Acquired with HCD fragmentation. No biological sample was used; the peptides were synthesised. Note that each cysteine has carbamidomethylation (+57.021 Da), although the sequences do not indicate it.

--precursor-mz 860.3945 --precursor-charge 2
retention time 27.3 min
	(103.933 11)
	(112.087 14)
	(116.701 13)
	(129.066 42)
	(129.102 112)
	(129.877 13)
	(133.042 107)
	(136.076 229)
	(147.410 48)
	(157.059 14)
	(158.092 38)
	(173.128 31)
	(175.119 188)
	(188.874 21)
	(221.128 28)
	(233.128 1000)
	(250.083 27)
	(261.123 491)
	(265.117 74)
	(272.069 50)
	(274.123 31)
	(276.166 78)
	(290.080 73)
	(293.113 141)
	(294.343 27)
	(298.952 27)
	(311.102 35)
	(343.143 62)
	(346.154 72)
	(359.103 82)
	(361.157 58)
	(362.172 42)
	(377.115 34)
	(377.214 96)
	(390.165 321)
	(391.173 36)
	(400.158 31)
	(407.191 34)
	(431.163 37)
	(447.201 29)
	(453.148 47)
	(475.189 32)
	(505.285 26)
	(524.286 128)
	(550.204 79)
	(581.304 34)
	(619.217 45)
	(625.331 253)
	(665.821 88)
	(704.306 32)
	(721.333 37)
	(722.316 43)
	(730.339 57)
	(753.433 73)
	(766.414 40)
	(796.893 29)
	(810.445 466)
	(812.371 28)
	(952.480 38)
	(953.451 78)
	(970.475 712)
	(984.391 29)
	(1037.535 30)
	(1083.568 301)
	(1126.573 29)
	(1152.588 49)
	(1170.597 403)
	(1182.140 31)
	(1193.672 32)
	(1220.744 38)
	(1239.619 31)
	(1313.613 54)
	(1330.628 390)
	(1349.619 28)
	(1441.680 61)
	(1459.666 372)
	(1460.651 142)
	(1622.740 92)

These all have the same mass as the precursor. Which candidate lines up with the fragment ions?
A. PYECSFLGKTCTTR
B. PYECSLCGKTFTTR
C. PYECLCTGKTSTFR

B
Matched ions (b and y): 13 for A, 18 for B and 10 for C.

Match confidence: 99%
Fragment assignments: y1 (175.119) | y2 (276.166) | y3 (377.214) | y4 (524.286) | y5 (625.331) | y6 (753.433) | y7 (810.445) | y8 (970.475) | y9 (1083.568) | y10 (1170.597) | y11 (1330.628) | y11++ (665.821) | y12 (1459.666) | y12++ (730.339) | y13 (1622.740) | b2 (261.123) | b3 (390.165) | b4 (550.204) | y1-NH3 (158.092) | y8-H2O (952.480) | y8-NH3 (953.451) | y10-H2O (1152.588) | y11-NH3 (1313.613) | y12-H2O (1441.680) | y12-H2O++ (721.333) | b5-H2O (619.217) | a2 (233.128) | a3 (362.172) | int. YE-CO (265.117) | int. EC-H2O (272.069) | int. LC (274.123) | int. EC (290.080) | int. YE (293.113) | int. CSL-H2O (343.143) | int. CGK (346.154) | int. ECS-H2O (359.103) | int. CSL (361.157) | int. ECS (377.115) | int. CGKT (447.201) | int. YEC (453.148) | immonium R-NH3 (112.087) | immonium C(cam) (133.042) | immonium Y (136.076)